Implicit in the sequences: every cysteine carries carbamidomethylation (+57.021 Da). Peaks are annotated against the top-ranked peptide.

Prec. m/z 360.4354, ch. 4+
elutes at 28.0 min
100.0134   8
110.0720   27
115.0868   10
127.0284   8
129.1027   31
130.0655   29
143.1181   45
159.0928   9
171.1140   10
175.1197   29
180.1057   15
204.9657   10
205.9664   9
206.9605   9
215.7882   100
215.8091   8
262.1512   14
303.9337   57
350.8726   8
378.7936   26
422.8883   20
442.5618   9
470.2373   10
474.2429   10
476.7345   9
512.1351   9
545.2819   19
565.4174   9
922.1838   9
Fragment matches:
* 175.12 = y1+
* 262.15 = y2+
* 180.11 = y3++
* 476.73 = b9++
* 470.24 = y4-NH3+
* 110.07 = imm H
* 159.09 = imm W
Candidate peptides: {"KVAHGGTWDQPSR": "90%"}
Mods: none; Chemical formula: C62H95N21O19; Theoretical neutral mass: 1437.7113 Da; Precursor mass error: +0.8 ppm; Explained intensity: 20%; Bonds covered: 4 of 12; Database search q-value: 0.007; Protein match: Aldehyde dehydrogenase, dimeric NADP-preferring (Aldh3a1, P47739); Location: 302-314; Species: Mus musculus; Precursor neutral mass: 1437.712 Da

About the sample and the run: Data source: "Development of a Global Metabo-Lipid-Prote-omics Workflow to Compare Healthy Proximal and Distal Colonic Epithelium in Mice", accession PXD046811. The sample was obtained from Mus musculus. Conditions of this sample: genotype: wild type; health: healthy. Enzyme used for proteolysis: trypsin. The mass spectrometer used was Q Exactive HF-X, with HCD as the fragmentation method.